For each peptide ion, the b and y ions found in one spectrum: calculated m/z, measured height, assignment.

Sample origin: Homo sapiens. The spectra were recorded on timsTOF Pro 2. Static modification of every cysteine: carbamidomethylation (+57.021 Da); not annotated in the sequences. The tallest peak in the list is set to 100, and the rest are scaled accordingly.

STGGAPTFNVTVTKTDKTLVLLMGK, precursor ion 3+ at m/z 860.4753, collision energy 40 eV
1103.629|100 [y20 2+], 724.431|59 [y13 2+], 1196.169|47 [y23 2+], 1002.638|35 [y9], 303.130|31 [b4], 448.259|31 [y4], 1055.103|31 [y19 2+], 773.495|31 [y7], 561.343|30 [y5], 374.167|29 [b5]
1188.646|29 [b23 2+], 719.336|28 [b8], 673.907|28 [y12 2+], 471.220|27 [b6], 1066.583|23 [b21 2+], 824.489|23 [y15 2+], 609.860|21 [y11 2+], 660.411|21 [y6], 931.045|21 [y17 2+], 1167.659|20 [y22 2+]
773.965|19 [y14 2+], 1004.579|17 [y18 2+], 932.447|17 [b10], 874.543|16 [y8], 1033.495|14 [b11], 1117.665|13 [y10], 1218.713|12 [y11], 572.267|12 [b7], 1447.855|10 [y13], 1346.808|3 [y12]

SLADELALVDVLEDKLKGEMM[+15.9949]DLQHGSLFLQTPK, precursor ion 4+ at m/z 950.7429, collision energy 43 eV
813.435|100 [b8], 1126.599|87 [b11], 912.504|73 [b9], 629.314|67 [b6], 516.230|62 [b5], 700.351|62 [b7], 1216.619|44 [y21 2+]

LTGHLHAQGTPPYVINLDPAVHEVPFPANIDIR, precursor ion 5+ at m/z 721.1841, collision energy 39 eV
687.352|100 [b13 2+], 895.465|81 [y16 2+], 704.373|74 [y12 2+], 630.357|71 [y5], 605.820|70 [b12 2+], 508.767|65 [b10 2+], 557.294|64 [b11 2+], 1009.029|60 [y18 2+], 837.952|59 [y15 2+], 736.886|56 [b14 2+]
1016.527|56 [b10], 429.733|55 [b8 2+], 701.394|53 [y6], 945.515|47 [y8], 1407.738|45 [y12], 330.185|44 [b6 2+], 571.322|43 [y10 2+], 1065.571|43 [y19 2+], 288.203|38 [y2], 858.458|38 [b8]
458.243|36 [b9 2+], 1270.679|36 [y11], 1141.636|35 [y10], 522.303|33 [b5], 516.314|32 [y4], 1042.568|29 [y9], 659.362|28 [b6], 798.447|27 [y7], 915.480|25 [b9], 952.007|22 [y17 2+]
730.399|22 [b7], 1373.696|21 [b13], 793.428|19 [b15 2+]